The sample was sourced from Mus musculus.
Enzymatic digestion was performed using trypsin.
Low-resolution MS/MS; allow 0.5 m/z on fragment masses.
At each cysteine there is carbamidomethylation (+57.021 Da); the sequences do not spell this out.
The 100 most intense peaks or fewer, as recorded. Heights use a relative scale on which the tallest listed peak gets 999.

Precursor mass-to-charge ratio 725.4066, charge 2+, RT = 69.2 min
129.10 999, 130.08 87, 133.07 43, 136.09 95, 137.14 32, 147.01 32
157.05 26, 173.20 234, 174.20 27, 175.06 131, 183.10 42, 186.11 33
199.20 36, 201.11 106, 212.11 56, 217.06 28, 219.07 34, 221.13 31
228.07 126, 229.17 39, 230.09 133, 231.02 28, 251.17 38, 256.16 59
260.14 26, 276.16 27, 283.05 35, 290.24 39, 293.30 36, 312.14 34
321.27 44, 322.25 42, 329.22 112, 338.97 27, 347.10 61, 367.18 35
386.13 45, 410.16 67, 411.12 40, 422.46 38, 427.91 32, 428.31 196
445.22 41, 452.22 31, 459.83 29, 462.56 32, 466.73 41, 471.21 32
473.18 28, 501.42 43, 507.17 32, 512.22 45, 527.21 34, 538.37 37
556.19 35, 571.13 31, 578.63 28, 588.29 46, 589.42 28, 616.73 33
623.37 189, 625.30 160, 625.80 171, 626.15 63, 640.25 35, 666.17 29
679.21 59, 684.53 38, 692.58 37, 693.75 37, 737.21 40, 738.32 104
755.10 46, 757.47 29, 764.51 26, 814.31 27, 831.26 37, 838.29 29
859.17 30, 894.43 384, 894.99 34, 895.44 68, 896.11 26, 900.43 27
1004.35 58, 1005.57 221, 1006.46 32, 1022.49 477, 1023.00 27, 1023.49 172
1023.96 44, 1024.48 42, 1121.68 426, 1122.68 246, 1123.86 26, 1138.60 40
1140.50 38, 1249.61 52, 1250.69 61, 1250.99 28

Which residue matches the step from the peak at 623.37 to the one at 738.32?
The gap comes to 114.95. The residue that fits is aspartate (D), residue mass 115.03.

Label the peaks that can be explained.
175.06 -> y1, 276.16 -> y2, 347.10 -> y3, 623.37 -> y5, 738.32 -> y6, 894.43 -> y8, 1022.49 -> y9, 1121.68 -> y10, 1249.61 -> y11, 625.80 -> y11 2+, 201.11 -> b2, 329.22 -> b3, 428.31 -> b4, 157.05 -> y1-H2O, 1005.57 -> y9-NH3, 183.10 -> b2-H2O, 312.14 -> b3-NH3, 538.37 -> b5-H2O, 173.20 -> a2, 136.09 -> immonium Y, 1006.46 -> y9-NH3 isotope, 1122.68 -> y10 isotope

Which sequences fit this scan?
TVKVQGVDYLATR
Confidence: 99%
Also possible: none

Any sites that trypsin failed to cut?
1 in total, after K3.

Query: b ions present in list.
b2, b3 and b4.

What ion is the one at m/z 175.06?
At m/z 175.06 the ion is y1, which denotes the last residue (R), charge 1+.

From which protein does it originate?
Inter alpha-trypsin inhibitor, heavy chain 4 (Itih4, A6X935), residues 908 to 920.